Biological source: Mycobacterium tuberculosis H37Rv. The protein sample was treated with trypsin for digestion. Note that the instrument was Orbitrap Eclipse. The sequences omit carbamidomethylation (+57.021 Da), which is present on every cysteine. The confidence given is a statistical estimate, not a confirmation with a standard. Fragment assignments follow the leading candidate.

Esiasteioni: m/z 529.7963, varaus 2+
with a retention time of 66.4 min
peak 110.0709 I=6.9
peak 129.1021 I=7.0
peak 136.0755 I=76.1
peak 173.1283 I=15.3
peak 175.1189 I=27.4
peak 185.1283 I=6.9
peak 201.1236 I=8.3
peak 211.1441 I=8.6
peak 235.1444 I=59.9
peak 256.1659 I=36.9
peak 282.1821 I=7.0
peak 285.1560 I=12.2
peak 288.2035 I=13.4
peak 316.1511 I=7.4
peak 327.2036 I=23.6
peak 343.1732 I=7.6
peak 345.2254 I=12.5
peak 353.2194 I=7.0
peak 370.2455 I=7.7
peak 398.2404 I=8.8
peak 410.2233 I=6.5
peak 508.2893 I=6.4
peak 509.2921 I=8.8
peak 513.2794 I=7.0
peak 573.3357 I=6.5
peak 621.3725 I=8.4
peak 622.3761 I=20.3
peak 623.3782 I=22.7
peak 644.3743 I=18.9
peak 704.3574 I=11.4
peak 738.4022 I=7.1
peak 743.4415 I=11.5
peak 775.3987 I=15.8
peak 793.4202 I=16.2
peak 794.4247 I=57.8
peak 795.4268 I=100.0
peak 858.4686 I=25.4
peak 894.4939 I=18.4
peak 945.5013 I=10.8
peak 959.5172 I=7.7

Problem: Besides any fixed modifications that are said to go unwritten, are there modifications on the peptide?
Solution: No reportable modification.

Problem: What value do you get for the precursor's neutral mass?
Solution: Subtract 1.00728 from the m/z and multiply the result by 2: 1057.578 Da.

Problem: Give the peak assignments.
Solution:
a2: 173.13
y1: 175.12
b2: 201.12
y2: 288.20
b3: 316.15
y3: 345.23
y5: 573.34
y6: 644.37
y7: 743.44
y8: 858.47
y9: 959.52

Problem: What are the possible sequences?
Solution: VTDVALDGLR (99%)

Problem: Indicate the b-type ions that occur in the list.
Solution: b2 and b3.

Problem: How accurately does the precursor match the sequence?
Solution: Theory gives m/z 529.7957; the error is then +1.2 ppm.

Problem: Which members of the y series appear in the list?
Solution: y1, y2, y3, y5, y6, y7, y8 and y9.